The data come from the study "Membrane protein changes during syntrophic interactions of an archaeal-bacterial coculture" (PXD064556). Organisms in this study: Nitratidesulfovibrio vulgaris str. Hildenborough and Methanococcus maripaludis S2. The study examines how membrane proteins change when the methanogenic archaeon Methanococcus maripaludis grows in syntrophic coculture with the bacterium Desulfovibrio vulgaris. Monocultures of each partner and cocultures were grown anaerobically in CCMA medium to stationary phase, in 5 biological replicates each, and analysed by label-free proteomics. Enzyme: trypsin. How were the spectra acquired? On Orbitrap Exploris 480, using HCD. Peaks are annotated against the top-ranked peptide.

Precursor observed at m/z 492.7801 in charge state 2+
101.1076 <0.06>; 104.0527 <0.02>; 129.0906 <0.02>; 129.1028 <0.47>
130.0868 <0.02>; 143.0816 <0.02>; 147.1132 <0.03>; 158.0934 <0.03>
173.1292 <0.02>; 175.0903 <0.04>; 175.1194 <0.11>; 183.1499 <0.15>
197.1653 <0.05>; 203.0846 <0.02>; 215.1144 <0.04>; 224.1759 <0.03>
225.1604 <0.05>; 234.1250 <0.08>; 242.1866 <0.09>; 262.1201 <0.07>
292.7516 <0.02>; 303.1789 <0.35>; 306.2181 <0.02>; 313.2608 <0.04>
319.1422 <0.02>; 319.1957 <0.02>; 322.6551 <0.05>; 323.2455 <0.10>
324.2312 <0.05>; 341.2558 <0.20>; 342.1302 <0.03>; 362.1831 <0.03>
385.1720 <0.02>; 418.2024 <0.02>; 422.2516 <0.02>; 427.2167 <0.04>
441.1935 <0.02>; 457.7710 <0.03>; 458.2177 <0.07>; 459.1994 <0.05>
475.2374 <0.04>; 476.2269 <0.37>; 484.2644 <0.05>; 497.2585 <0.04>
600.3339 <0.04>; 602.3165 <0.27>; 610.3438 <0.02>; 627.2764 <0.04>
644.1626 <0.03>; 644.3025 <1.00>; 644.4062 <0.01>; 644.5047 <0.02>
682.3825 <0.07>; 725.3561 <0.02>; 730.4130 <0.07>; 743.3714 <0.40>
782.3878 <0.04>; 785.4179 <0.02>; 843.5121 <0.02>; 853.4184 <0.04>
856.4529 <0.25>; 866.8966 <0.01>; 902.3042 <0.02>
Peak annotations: {"y1 +R": 175.1194, "y2 +Q": 303.1789, "y3 +D": 418.2024, "y5 +PE": 644.3025, "y5²⁺": 322.6551, "y6 +V": 743.3714, "y7 +L": 856.4529, "b2 +KL": 242.1866, "b3 +V": 341.2558, "b6 +PED": 682.3825, "y1-NH3": 158.0934, "y5-NH3": 627.2764, "y6-H2O": 725.3561, "b2-H2O": 224.1759, "b2-NH3": 225.1604, "b3-H2O": 323.2455, "b3-NH3": 324.2312, "a1": 101.1076, "a3": 313.2608, "precursor-NH3²⁺": 484.2644, "PED internal": 342.1302}
Rank 1: KLVPEDQR, near certain, 99%
Modifications: none; Calculated mass: 983.5400 Da; Cleavages seen: 6 of 7; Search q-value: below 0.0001; Source protein: TPR domain protein (DVU_0902, Q72DM7); Position in protein: 254-261; Species: Nitratidesulfovibrio vulgaris; Measured neutral mass: 983.546 Da